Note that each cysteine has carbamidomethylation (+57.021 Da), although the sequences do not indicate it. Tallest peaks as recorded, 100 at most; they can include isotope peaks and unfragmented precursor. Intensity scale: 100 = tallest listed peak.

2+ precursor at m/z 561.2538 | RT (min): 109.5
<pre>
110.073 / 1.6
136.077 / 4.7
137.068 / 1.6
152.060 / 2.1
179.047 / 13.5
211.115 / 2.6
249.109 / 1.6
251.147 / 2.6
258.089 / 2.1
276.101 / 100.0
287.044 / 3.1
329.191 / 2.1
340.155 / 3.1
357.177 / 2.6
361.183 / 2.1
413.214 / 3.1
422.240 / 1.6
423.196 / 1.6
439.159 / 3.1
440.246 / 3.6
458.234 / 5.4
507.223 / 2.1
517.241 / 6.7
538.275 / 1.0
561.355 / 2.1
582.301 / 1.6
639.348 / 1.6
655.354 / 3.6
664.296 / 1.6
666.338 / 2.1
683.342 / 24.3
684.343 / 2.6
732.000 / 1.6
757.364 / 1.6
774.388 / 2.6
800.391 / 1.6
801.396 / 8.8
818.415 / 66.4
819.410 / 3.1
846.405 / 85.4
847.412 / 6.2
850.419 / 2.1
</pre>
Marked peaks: y1 +C (179.047), y2 +P (276.101), y3 +Y (439.159), b4 (458.234), b7 +PAG (683.342), b8 +Y (846.405), y2-H2O (258.089), b2-NH3 (211.115), b3-NH3 (340.155), a3 (329.191), a8 (818.415), Imm-Y (136.077), b7 iso1 (684.343), b8 iso1 (847.412)
Leading candidate: RAETPAGYPC (prob. 0.65)
Precursor neutral mass: 1120.493 Da

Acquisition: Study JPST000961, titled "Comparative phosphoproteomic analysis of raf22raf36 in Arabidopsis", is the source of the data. The biological source of the sample is Arabidopsis thaliana. The protein sample was treated with trypsin for digestion. The experiment used TripleTOF 5600 as its mass spectrometer.